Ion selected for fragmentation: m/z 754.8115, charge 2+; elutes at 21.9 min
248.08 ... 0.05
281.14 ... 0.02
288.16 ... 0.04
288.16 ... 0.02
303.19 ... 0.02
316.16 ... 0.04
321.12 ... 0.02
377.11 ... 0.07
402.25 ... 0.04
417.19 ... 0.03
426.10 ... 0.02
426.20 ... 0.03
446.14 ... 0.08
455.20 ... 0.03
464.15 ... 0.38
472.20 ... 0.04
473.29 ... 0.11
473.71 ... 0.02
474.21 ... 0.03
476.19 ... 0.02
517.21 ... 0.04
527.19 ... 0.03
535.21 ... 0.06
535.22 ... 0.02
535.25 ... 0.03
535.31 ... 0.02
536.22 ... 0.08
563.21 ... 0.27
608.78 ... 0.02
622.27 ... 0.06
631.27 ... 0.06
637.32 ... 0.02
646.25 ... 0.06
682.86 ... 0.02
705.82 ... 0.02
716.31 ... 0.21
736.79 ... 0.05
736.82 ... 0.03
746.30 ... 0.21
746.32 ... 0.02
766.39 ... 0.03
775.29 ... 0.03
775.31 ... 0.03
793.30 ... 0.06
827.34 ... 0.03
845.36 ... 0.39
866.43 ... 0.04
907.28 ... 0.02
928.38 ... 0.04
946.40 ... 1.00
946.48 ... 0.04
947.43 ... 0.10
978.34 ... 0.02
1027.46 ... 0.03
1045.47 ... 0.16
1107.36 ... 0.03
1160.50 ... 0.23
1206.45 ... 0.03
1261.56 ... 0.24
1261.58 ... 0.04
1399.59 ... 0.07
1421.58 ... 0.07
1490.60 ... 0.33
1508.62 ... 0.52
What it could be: {"SC(+57.02)TDVTEY(+79.97)AVQR": "high"}
Modifications: carbamidomethylation on C2 and phosphorylation on Y8; Formula: C58H94N17O26PS; Matched intensity: 75%; Bonds covered: 10 of 11; From protein: TRIO and F-actin-binding protein (TRIOBP, Q9H2D6); Residues: 1841-1852; Taxon: Homo sapiens; Neutral mass: 1507.608 Da; Residues the ladder does not order: Q11-R12
Ions assigned:
402.25 → y3
473.29 → y4
716.31 → y5
845.36 → y6
946.40 → y7
473.71 → y7 2+
1045.47 → y8
1160.50 → y9
1261.56 → y10
631.27 → y10 2+
1421.58 → y11
464.15 → b4
563.21 → b5
793.30 → b7
1107.36 → b9
1206.45 → b10
827.34 → y6-H2O
928.38 → y7-H2O
1027.46 → y8-H2O
622.27 → y10-H2O 2+
446.14 → b4-H2O
646.25 → b6-H2O
775.29 → b7-H2O
321.12 → a3
535.22 → a5
705.82 → parent-H3PO4 2+
746.30 → parent-NH3 2+
1508.62 → parent
377.11 → internal C(+57.02)TD

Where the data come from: Material from Homo sapiens was analysed. Lysate digested with EasyPep Mini kit; phosphopeptides enriched with High-Select TiO2 kit; LC-MS/MS. Experimental condition: strain: HEK293T; material: cell lysate; extract: TiO2 phosphopeptide enrichment. The enzyme used for digestion was trypsin.